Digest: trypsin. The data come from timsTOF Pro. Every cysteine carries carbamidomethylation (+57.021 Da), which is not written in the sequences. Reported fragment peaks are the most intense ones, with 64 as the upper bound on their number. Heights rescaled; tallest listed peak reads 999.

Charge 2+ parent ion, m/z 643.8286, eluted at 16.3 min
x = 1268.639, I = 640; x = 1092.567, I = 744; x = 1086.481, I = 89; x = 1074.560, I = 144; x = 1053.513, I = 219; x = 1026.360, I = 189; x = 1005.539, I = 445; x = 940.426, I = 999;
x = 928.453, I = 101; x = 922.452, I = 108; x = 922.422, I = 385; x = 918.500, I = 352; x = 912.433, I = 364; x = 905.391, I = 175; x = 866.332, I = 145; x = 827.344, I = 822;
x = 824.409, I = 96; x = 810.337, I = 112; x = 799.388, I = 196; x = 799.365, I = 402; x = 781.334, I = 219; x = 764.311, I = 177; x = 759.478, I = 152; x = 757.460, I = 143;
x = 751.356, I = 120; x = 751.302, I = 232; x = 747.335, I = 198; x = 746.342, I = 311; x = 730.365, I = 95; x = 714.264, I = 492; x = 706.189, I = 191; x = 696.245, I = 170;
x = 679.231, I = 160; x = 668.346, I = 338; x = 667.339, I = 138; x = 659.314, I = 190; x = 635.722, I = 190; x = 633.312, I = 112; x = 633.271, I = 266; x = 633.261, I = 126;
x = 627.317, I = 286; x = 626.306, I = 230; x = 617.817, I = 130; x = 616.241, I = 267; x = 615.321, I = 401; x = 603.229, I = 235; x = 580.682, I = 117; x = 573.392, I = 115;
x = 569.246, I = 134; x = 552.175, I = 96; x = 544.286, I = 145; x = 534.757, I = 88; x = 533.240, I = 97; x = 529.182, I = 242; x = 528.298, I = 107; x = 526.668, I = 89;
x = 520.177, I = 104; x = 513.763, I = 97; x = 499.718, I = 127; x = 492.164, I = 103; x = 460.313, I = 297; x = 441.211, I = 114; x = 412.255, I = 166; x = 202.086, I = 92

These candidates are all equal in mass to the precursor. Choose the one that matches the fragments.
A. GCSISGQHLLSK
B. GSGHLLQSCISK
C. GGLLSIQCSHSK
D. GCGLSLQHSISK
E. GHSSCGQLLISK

Option: E; peptide: GHSSCGQLLISK.

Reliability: very strong
Marked peaks: 460.313 = y4, 573.392 = y5, 918.500 = y8, 1005.539 = y9, 1092.567 = y10, 615.321 = y11(2+), 529.182 = b5, 714.264 = b7, 827.344 = b8, 940.426 = b9, 1053.513 = b10, 1074.560 = y10-18, 696.245 = b7-18, 922.422 = b9-18, 912.433 = a9, 412.255 = internal GQLL